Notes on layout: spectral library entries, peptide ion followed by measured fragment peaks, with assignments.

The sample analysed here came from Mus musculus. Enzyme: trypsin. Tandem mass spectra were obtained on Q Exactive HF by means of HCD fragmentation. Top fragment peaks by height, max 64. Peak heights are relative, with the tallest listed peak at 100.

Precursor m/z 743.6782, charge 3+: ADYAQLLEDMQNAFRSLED
101.071 26 Q immonium
102.055 17 E immonium
104.053 34 M immonium
116.035 8 y(1)-H2O+
120.081 10 F immonium
134.045 57 y(1)+
136.076 100 Y immonium
141.066 9
159.077 7 a(2)+
173.128 7 int(SL-CO)
187.071 11 b(2)+
199.180 11 int(LL-CO)
200.103 15 int(AQ)
201.123 7 int(SL)
214.155 7 int(QL-CO)
215.138 9 int(LE-CO)
219.080 9
227.066 14
227.175 9 int(LL)
235.107 10 int(YA)
242.150 8 int(QL)
243.134 13 int(LE)
245.077 84 y(2)-H2O+
260.107 8 int(MQ)
263.087 18 y(2)+
313.187 10 int(AQL)
350.135 54 b(3)+
358.161 14 y(3)-H2O+
363.167 21 int(YAQ)
393.181 7
421.172 29 b(4)+
438.198 7
471.247 6 int(LLED)
476.244 7
478.193 7 int(DYAQ)
531.255 8 y(9)-H2O++
549.230 27 b(5)+
617.294 10
619.306 28 y(5)+
633.338 12
634.327 11
645.289 10 b(6)-NH3+
662.315 37 b(6)+
704.368 12
748.364 8 y(6)-H2O+
766.374 73 y(6)+
775.400 17 b(7)+
818.417 14
819.408 10
837.412 43 y(7)+
904.443 7 b(8)+
933.441 7 y(8)-H2O+
934.428 9 y(8)-NH3+
946.476 6
951.453 76 y(8)+
1019.468 13 b(9)+
1062.481 21 y(9)-NH3+
1079.505 24 y(9)+
1175.524 9
1192.546 12 y(10)-H2O+
1210.547 7 y(10)+
1305.630 7
1325.583 9 y(11)+
1454.631 7 y(12)+
Estimated probability: 99%

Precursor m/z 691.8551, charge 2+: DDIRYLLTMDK
101.071 9
102.055 12
104.053 20 M immonium
110.072 48
120.081 25
129.103 55 y(1)-H2O+
130.065 6
130.086 37 y(1)-NH3+
134.994 3
136.076 30 Y immonium
141.102 7
147.113 69 y(1)+
156.076 6
157.134 6
159.092 8
169.133 10
173.128 9
183.149 19
197.129 10 int(LT-H2O)
201.123 7
211.144 11
215.138 3 int(LT)
226.119 9
244.130 9 y(2)-H2O+
244.165 16
258.144 8
262.140 49 y(2)+
325.187 11
341.221 4
393.181 15 y(3)+
437.230 3
494.227 13 y(4)+
568.348 11
576.826 100 y(9)++
607.312 3 y(5)+
634.339 11 y(10)++
682.849 7 prec-H2O++
683.339 10 prec-NH3++
708.356 3
759.908 7
760.456 4
776.400 13 b(6)+
777.393 11
799.411 3
810.432 4
831.454 4
839.412 3
867.453 8
869.462 6
883.460 7 y(7)+
889.476 23 b(7)+
946.490 6
947.485 6
972.515 9 b(8)-H2O+
981.480 8
990.529 22 b(8)+
994.481 7
1006.545 18
1012.496 3
1093.574 8 a(9)+
1094.558 6
1121.568 15 b(9)+
1236.601 26 b(10)+
1254.602 7
Estimated probability: 99%